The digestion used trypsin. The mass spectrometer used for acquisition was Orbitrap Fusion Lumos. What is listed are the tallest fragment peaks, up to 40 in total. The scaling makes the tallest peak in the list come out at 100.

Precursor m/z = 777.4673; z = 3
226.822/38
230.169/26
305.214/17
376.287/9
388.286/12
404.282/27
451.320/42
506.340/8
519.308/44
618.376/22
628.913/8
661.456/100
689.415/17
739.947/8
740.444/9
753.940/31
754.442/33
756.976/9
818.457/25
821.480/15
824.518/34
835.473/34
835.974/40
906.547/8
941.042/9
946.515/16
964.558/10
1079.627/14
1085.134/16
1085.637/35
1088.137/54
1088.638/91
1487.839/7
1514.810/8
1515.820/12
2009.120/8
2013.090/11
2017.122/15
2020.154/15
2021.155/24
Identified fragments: tag ion = 305.214; a1 = 376.287; b1 = 404.282; y1 = 451.320; b2 = 519.308; b3 = 618.376; y5²⁺ = 628.913; y3 = 661.456; b4 = 689.415; b8²⁺ = 753.940; b8²⁺ M+1 = 754.442; y7²⁺ = 756.976; b5 = 818.457; int QK(tmtpro)YP = 821.480; y4 = 824.518; b9²⁺ = 835.473; b9²⁺ M+1 = 835.974; y10²⁺ = 906.547; b6 = 946.515
Likeliest peptide: (tmtpro)-VDVAEQQK(tmtpro)YPLK(tmtpro)
ID confidence: 0.99
Next best: n/a
Modified residues: a TMTpro tag on the N-terminus, a TMTpro tag on K8 and a TMTpro tag on K12 | Elemental formula: C88[13C]21H179N19[15N]6O29 | Mass error: -1.1 ppm | Intensity explained: 55% | Precursor neutral mass: 2329.380 Da